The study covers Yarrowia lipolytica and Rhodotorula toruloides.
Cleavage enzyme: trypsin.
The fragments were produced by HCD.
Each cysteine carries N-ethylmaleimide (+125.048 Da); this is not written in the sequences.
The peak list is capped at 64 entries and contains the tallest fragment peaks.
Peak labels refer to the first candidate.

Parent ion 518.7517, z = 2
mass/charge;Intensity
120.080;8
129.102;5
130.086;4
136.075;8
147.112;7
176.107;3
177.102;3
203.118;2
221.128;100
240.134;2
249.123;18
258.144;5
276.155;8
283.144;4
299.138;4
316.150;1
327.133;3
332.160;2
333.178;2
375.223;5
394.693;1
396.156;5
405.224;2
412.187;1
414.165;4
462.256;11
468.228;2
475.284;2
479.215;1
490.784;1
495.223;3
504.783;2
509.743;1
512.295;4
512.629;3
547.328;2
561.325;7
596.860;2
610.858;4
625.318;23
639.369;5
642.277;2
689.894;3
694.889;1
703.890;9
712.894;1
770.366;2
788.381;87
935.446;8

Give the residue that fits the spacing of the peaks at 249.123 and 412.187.
The gap comes to 163.064. The residue that fits is tyrosine (Y), residue mass 163.063.

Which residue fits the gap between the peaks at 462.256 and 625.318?
Here the gap is 163.062, a match for tyrosine (Y) with its residue mass of 163.063.

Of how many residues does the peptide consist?
Number of residues: 8.

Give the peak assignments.
y1 +K 147.112
y2 +E 276.155
y3 +V 375.223
y4 +S 462.256
y5 +Y 625.318
y6 +Y 788.381
y6(2+) 394.693
y7 +F 935.446
y7(2+) 468.228
b2 +TF 249.123
b3 +Y 412.187
y1-H2O 129.102
y1-NH3 130.086
y2-H2O 258.144
y6-H2O 770.366
a2 221.128
prec-H2O(2+) 509.743
YY-CO internal 299.138
SVE internal 316.150
YY internal 327.133
YYS-H2O internal 396.156
YYS internal 414.165
YSVE internal 479.215
imm F 120.080
imm Y 136.075

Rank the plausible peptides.
TFYYSVEK
Reliability: 99%
Also possible: none in contention